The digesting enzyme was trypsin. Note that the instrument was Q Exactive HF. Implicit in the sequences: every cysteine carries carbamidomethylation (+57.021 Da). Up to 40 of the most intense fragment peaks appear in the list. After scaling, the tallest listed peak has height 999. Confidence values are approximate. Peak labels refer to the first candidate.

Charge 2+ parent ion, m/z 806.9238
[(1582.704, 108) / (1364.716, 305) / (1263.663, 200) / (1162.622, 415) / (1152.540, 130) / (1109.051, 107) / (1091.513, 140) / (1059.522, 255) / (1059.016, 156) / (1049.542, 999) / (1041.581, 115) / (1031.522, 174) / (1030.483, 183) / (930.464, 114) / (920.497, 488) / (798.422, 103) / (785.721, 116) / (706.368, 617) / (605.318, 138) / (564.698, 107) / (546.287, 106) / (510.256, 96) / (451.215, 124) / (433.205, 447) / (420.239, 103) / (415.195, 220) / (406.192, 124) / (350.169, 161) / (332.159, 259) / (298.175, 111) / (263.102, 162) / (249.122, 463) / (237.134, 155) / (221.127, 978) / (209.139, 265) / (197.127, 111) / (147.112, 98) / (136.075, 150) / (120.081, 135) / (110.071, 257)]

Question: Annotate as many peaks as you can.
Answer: y_1 +K 147.11, y_4 +TTA 420.24, y_6 +NA 605.32, y_7 +T 706.37, y_9 +TI 920.50, y_10 +E 1049.54, y_11 +I 1162.62, y_12 +T 1263.66, y_13 +T 1364.72, b_2 +TF 249.12, b_3 +T 350.17, b_4 +T 451.22, y_10-H2O 1031.52, b_3-H2O 332.16, b_4-H2O 433.21, b_5-H2O 546.29, a_2 221.13, F immonium 120.08

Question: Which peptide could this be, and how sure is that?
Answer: TFTTIETITNATTAK
Conf.: 99%